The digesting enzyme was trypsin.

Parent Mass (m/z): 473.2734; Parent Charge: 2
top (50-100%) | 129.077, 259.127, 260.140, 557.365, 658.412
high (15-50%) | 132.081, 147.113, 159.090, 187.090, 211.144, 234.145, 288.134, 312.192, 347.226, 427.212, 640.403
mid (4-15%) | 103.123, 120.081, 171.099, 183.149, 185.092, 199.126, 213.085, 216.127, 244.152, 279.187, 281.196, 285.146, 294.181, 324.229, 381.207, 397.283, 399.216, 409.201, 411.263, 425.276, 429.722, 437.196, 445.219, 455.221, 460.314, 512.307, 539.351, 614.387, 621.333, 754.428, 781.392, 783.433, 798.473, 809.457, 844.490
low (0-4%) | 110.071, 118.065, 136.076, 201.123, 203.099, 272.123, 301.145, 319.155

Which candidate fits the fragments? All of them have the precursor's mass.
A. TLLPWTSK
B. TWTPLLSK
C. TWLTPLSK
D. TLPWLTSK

TWTPLLSK, listed as B.

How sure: near certain, 99%
Annotated peaks: 147.113 is y1 | 159.090 is imm(W) | 183.149 is internal PL-CO | 201.123 is internal LS | 211.144 is internal PL | 234.145 is y2 | 260.140 is a2 | 279.187 is y5(2+) | 288.134 is b2 | 294.181 is internal TPL-H2O | 312.192 is internal TPL | 324.229 is internal PLL | 347.226 is y3 | 425.276 is internal TPLL | 460.314 is y4 | 539.351 is y5-H2O | 557.365 is y5 | 640.403 is y6-H2O | 658.412 is y6 | 844.490 is y7